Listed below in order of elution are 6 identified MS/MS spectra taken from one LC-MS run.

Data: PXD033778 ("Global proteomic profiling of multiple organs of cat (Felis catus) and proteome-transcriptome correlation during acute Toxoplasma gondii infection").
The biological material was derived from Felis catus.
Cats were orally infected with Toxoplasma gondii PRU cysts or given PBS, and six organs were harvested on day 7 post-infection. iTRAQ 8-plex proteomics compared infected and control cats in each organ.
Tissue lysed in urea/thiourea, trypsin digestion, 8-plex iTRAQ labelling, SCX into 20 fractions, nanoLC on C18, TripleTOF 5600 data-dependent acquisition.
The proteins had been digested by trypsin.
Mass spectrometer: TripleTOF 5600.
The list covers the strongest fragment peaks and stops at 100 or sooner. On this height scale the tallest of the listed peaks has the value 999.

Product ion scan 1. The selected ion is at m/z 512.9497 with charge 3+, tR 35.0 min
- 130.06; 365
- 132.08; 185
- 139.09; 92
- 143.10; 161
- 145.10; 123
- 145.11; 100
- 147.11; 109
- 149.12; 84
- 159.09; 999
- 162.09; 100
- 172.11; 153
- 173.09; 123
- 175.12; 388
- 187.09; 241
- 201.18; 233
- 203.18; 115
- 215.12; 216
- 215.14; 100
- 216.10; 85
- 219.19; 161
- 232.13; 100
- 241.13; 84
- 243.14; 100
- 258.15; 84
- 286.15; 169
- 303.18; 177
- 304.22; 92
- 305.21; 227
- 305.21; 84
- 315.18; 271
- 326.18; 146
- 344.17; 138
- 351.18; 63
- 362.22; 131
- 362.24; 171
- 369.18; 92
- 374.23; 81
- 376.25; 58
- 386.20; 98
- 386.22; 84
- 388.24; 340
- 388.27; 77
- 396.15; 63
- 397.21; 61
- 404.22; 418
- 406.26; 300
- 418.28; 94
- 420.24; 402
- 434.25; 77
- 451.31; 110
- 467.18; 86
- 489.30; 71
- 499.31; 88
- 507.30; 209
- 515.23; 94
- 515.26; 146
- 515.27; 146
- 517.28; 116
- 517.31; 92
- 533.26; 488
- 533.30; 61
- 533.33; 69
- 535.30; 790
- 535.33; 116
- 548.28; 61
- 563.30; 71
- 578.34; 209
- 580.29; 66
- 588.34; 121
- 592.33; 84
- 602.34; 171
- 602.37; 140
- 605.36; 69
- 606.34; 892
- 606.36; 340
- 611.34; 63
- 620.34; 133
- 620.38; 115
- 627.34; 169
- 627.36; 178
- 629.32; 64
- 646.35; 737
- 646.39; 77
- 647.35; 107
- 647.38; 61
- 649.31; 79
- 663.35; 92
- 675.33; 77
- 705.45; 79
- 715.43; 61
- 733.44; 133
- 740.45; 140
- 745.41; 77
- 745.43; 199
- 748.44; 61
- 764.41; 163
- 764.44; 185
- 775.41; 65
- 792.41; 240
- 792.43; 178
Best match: (itraq8)-TEAWVLETAGR
Conf.: 0.99
Alternatives: none
Formula: C61[13C]7H109N18[15N]O21
Bond coverage: 9 of 10
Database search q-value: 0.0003
Marked peaks: 175.12 = y1; 303.18 = y3; 404.22 = y4; 533.26 = y5; 646.35 = y6; 745.41 = y7; 406.26 = b1; 535.30 = b2; 606.34 = b3; 792.43 = b4; 215.12 = y2-NH3; 286.15 = y3-NH3; 386.22 = y4-H2O; 515.26 = y5-H2O; 629.32 = y6-NH3; 517.28 = b2-H2O; 588.34 = b3-H2O; 507.30 = a2; 578.34 = a3; 173.09 = int(TA); 159.09 = imm. W; 305.21 = intact tag

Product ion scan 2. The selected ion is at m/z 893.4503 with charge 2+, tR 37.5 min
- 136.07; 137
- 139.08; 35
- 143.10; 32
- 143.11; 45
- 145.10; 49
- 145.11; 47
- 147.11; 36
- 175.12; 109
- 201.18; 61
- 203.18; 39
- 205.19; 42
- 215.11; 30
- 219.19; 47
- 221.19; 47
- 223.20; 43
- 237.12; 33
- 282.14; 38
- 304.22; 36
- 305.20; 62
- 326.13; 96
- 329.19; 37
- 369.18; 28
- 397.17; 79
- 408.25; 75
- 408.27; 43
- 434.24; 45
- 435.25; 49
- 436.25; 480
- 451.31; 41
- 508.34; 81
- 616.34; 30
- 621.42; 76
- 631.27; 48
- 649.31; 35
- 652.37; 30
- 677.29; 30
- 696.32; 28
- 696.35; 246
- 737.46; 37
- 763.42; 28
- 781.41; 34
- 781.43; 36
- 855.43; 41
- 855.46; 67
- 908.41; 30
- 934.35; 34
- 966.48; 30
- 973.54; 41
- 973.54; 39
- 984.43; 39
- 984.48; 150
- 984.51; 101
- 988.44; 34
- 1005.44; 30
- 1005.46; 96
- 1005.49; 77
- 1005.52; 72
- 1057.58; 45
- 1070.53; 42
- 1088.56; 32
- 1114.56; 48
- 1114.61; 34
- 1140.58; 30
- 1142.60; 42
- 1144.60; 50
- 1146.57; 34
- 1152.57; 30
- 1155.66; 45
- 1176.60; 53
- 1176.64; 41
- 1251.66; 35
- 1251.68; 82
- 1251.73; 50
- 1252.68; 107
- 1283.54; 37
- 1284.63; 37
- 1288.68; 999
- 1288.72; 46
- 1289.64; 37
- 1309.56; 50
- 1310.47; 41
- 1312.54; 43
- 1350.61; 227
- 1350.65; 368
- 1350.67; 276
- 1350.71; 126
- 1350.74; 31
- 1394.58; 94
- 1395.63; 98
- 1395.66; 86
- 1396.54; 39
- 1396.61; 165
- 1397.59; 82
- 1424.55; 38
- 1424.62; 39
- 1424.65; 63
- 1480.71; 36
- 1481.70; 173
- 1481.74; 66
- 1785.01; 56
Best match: (itraq8)-MPTFPPDYGFPGR
Conf.: 0.99
Alternatives: none
Formula: C77[13C]7H120N19[15N]O21S
Bond coverage: 6 of 12
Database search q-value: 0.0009
Marked peaks: 175.12 = y1; 329.19 = y3; 696.35 = y6; 1005.46 = y9; 1152.57 = y10; 1350.65 = y12; 436.25 = b1; 781.43 = b4; 988.44 = y9-NH3; 616.34 = b3-H2O; 763.42 = b4-H2O; 677.29 = int(PPDYGF); 136.07 = imm. Y

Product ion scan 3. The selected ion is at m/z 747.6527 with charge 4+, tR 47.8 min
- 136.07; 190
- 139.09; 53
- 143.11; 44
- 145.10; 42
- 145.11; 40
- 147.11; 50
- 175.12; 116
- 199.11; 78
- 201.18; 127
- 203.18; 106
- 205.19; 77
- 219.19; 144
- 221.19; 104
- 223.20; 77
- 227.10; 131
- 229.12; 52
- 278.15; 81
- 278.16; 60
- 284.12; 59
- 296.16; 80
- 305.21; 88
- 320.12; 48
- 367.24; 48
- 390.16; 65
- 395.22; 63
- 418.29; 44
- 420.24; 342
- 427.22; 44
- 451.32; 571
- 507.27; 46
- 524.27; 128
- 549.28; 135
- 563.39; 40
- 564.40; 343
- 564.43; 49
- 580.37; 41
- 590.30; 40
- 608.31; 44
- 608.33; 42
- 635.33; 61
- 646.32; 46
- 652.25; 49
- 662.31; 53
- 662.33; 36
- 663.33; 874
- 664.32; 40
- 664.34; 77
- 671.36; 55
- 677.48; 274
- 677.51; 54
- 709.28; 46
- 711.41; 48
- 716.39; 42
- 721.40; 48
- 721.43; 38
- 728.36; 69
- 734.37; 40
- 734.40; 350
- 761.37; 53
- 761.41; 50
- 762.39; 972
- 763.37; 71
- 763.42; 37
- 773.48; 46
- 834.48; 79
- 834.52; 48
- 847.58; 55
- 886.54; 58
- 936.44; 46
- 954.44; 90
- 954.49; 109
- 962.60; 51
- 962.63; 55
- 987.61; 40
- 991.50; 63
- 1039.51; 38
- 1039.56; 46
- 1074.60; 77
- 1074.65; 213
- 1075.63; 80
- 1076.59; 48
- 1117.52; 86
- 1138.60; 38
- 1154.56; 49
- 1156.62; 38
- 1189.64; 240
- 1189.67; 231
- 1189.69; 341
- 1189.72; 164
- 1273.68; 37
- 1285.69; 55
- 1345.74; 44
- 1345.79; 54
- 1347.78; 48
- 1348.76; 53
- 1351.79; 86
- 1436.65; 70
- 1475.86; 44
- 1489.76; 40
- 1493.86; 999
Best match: (itraq8)-DENVPPTVEFGPEYFDGIIIK(itraq8)
Conf.: 0.99
Alternatives: none
Formula: C125[13C]14H211N29[15N]2O41
Bond coverage: 11 of 20
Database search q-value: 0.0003
Marked peaks: 451.32 = y1; 564.40 = y2; 677.48 = y3; 847.58 = y5; 962.63 = y6; 420.24 = b1; 549.28 = b2; 663.33 = b3; 762.39 = b4; 1156.62 = b8; 1489.76 = b11; 1138.60 = b8-H2O; 635.33 = a3; 734.40 = a4; 296.16 = int(PPT); 320.12 = int(FDG); 395.22 = int(VPPT); 524.27 = int(PPTVE); 652.25 = int(PEYFD); 709.28 = int(PEYFDG); 136.07 = imm. Y; 305.21 = intact tag

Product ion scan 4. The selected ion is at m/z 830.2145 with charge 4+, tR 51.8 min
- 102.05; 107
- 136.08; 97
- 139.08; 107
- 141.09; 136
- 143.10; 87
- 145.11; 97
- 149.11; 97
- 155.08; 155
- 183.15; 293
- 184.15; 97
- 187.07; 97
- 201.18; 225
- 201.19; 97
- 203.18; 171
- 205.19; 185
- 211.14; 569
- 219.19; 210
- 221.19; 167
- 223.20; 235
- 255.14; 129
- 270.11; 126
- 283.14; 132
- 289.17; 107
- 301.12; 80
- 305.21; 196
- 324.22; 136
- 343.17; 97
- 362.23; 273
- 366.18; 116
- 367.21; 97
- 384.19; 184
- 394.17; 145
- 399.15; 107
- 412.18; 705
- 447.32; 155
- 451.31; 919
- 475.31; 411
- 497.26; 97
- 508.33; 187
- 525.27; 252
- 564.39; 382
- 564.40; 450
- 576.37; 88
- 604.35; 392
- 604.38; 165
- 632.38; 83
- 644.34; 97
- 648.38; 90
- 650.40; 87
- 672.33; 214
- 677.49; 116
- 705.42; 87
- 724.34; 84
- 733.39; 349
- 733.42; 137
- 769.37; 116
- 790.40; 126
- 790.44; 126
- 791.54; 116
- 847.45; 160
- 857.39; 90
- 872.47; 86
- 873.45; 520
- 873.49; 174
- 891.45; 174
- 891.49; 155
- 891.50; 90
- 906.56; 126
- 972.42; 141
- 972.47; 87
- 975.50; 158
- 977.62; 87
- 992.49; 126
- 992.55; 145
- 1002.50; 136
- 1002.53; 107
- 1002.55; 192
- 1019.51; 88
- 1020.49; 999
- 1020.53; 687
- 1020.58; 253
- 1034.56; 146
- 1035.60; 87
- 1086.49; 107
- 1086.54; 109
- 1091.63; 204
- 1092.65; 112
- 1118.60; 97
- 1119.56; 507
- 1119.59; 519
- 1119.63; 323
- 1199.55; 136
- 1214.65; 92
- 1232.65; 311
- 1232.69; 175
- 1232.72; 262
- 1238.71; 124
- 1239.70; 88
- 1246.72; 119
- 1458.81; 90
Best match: (itraq8)-GIEEGTEVIPLIPGAGEIFNADNIIK(itraq8)
Conf.: 0.90
Alternatives: none
Formula: C136[13C]14H245N35[15N]2O46
Bond coverage: 12 of 25
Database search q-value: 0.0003
Marked peaks: 451.31 = y1; 564.40 = y2; 677.49 = y3; 791.54 = y4; 906.56 = y5; 1091.63 = y7; 1238.71 = y8; 362.23 = b1; 475.31 = b2; 1020.53 = b7; 1119.59 = b8; 1232.65 = b9; 873.49 = y14-NH3^2; 873.45 = b6-H2O; 1002.50 = b7-H2O; 1214.65 = b9-H2O; 447.32 = a2; 576.37 = a3; 301.12 = int(NAD); 525.27 = int(PGAGEI)

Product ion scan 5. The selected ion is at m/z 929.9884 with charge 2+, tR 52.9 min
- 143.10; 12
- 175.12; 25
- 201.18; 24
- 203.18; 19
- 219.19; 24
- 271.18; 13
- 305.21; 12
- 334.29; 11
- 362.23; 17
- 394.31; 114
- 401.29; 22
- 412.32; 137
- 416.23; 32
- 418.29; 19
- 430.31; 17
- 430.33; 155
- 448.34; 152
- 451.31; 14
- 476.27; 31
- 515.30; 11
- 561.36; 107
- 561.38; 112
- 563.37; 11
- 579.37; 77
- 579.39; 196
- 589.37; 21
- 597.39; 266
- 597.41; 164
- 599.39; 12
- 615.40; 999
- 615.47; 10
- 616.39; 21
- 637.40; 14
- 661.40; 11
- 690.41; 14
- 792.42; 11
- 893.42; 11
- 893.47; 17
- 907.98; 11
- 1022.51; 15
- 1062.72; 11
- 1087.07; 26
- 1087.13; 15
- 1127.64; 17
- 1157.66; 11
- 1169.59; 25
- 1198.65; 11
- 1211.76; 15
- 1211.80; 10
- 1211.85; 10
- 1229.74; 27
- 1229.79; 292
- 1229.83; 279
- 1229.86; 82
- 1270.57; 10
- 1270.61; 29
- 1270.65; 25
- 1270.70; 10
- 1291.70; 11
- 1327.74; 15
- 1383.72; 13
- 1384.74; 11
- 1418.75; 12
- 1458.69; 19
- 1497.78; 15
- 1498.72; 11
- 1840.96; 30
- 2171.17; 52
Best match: (itraq8)-GNITFETMMEILR
Conf.: 0.90
Alternatives: none
Formula: C74[13C]7H135N20[15N]O24S2
Bond coverage: 9 of 12
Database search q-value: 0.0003
Marked peaks: 175.12 = y1; 401.29 = y3; 792.42 = y6; 893.47 = y7; 1022.51 = y8; 1169.59 = y9; 1270.61 = y10; 1383.72 = y11; 1497.78 = y12; 362.23 = b1; 589.37 = b3; 690.41 = b4; 1458.69 = b10; 271.18 = y2-NH3; 561.36 = a3

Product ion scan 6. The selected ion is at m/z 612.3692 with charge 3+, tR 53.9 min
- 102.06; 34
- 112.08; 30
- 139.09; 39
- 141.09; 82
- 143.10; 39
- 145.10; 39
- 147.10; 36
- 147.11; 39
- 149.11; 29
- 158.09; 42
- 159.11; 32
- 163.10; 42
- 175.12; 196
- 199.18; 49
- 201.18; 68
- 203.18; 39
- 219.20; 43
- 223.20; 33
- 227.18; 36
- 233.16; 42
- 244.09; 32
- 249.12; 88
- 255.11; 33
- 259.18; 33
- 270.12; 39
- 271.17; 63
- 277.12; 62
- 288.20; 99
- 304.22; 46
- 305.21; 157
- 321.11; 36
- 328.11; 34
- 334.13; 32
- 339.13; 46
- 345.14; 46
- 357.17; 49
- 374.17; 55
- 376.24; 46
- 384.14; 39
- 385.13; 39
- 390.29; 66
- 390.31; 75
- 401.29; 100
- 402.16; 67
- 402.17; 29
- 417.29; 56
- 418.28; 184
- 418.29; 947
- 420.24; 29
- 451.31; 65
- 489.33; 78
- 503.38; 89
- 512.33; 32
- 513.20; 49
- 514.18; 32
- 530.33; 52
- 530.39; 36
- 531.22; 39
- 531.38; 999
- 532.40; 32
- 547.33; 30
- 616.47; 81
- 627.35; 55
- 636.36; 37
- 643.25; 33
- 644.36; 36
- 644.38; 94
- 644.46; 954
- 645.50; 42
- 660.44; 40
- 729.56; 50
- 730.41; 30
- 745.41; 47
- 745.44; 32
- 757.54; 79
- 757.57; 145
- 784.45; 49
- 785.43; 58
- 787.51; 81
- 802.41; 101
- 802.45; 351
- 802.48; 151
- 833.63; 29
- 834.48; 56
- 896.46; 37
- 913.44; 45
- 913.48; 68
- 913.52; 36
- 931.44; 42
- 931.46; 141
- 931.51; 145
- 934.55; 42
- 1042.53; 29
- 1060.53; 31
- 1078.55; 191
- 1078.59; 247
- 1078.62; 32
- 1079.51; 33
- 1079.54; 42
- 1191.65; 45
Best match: (itraq8)-ILLIFEGTNEILR
Conf.: 0.99
Alternatives: none
Formula: C78[13C]7H143N20[15N]O23
Bond coverage: 12 of 12
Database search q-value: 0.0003
Marked peaks: 175.12 = y1; 288.20 = y2; 401.29 = y3; 530.33 = y4; 644.38 = y5; 745.41 = y6; 802.45 = y7; 931.46 = y8; 1078.55 = y9; 1191.65 = y10; 418.29 = b1; 531.38 = b2; 644.46 = b3; 757.54 = b4; 158.09 = y1-NH3; 512.33 = y4-H2O; 627.35 = y5-NH3; 785.43 = y7-NH3; 913.48 = y8-H2O; 1060.53 = y9-H2O; 644.36 = y11-NH3^2; 390.31 = a1; 503.38 = a2; 616.47 = a3; 244.09 = int(NE); 345.14 = int(TNE); 357.17 = int(NEI)